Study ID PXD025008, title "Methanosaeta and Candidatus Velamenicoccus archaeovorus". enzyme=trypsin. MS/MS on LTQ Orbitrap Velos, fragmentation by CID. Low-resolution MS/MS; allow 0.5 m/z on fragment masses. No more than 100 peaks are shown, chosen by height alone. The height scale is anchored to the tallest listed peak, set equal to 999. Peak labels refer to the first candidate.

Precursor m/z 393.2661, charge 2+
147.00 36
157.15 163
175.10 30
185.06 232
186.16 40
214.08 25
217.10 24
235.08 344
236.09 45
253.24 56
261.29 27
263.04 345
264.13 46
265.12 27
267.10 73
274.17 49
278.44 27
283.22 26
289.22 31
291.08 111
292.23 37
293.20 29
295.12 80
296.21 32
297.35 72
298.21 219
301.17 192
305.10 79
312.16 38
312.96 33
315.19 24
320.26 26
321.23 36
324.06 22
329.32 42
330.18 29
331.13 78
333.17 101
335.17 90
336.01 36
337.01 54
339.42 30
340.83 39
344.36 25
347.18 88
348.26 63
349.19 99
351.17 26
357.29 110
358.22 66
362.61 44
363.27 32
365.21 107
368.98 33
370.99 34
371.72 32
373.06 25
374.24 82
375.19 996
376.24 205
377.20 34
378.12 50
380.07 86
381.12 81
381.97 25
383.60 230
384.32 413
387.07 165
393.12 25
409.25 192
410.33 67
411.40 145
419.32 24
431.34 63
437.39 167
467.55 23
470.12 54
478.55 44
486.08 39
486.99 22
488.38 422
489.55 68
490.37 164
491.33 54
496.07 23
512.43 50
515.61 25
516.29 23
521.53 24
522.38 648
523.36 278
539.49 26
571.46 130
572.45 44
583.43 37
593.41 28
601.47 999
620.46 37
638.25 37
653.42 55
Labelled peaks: [(175.10, "y1 +R"), (274.17, "y2 +V"), (375.19, "y3 +T"), (488.38, "y4 +L"), (601.47, "y5 +L"), (185.06, "b2 +AL"), (298.21, "b3 +L"), (411.40, "b4 +L"), (512.43, "b5 +T"), (357.29, "y3-H2O"), (157.15, "a2 or y1-H2O"), (384.32, "parent-H2O^2"), (376.24, "y3 13C"), (489.55, "y4 13C")]
Candidate: ALLLTVR
Certainty: confident, 99%
Elemental formula: C36H68N10O9
Calculated mass: 784.5171 Da
Explained intensity: 40%
Neutral mass: 784.518 Da
Residues whose order the peaks leave open: A1-L2